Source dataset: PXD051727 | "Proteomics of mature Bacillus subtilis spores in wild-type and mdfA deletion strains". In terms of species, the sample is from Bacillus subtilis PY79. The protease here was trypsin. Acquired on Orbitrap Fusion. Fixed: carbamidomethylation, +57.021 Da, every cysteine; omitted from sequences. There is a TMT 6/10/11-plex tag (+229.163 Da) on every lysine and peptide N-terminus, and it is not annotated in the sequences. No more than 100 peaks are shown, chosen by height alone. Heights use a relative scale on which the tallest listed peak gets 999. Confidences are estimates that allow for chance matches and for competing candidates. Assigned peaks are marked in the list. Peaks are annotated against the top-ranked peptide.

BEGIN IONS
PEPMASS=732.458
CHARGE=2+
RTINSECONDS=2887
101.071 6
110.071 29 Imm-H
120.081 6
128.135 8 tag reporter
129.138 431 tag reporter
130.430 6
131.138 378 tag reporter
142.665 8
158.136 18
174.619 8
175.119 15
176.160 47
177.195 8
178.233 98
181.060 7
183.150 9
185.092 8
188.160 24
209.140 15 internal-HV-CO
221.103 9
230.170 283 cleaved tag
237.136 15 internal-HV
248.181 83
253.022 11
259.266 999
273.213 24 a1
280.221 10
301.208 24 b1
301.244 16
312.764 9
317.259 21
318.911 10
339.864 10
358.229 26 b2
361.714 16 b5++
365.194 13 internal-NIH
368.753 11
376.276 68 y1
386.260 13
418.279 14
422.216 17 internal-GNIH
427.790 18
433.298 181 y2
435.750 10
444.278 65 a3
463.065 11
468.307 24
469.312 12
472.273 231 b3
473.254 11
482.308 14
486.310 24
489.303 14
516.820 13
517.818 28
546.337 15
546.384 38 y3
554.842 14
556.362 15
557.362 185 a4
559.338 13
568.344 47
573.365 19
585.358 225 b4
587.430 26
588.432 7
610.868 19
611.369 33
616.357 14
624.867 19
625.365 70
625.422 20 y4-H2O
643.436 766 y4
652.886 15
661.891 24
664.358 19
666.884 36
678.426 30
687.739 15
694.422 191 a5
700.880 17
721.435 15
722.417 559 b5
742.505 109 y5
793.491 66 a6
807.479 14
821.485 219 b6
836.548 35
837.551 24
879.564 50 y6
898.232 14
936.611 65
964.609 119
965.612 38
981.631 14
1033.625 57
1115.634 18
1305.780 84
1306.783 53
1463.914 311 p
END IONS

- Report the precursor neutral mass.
  1462.901 Da, calculated as (m/z − 1.00728) × 2.

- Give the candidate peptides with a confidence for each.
  #1 AGNIHVPIGK 99%

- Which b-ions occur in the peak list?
  b1, b2, b3, b4, b5 and b6.

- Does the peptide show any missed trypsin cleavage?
  No site was missed.

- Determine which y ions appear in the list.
  y1, y2, y3, y4, y5 and y6.